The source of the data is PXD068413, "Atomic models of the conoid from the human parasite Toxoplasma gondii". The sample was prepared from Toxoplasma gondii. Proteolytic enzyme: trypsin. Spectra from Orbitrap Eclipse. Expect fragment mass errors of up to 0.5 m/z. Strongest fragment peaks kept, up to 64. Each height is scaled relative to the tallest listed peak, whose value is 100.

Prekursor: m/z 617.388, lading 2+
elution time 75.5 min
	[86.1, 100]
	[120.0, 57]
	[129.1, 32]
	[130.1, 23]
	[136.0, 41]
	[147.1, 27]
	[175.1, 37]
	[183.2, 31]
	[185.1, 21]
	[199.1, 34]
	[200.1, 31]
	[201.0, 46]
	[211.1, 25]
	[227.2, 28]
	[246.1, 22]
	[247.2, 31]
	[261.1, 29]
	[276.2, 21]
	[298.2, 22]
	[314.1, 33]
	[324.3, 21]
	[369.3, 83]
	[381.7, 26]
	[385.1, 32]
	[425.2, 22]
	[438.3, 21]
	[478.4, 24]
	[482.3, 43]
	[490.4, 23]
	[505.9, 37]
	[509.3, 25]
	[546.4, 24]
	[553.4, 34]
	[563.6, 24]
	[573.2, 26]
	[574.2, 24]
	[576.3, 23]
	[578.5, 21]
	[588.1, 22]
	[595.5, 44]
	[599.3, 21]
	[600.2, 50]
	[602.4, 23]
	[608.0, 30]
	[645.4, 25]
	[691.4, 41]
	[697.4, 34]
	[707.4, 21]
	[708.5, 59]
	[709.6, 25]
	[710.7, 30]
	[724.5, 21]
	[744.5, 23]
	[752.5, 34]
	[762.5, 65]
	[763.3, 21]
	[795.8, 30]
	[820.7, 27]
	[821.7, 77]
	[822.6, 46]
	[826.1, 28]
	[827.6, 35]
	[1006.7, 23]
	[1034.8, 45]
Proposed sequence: AQNVLLLLPPR - 99%
Modifications: none
Theoretical neutral mass: 1232.7605 Da
Cleavages seen: 8 of 10
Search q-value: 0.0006
Protein match: BOS complex subunit NCLN (TGME49_231130, S8EZY4)
Position in protein: 192-202
Species: Toxoplasma gondii
Observed mass: 1232.761 Da
Labelled peaks:
- 86.1: imm(L/I)
- 369.3: y3
- 821.7: y7
- 708.5: y6
- 822.6: y7 iso1
- 1034.8: y9
- 595.5: y5
- 482.3: y4
- 175.1: y1
- 752.5: b7
- 314.1: b3
- 709.6: y6 iso1
- 509.3: b5-NH3
- 298.2: y5++
- 724.5: a7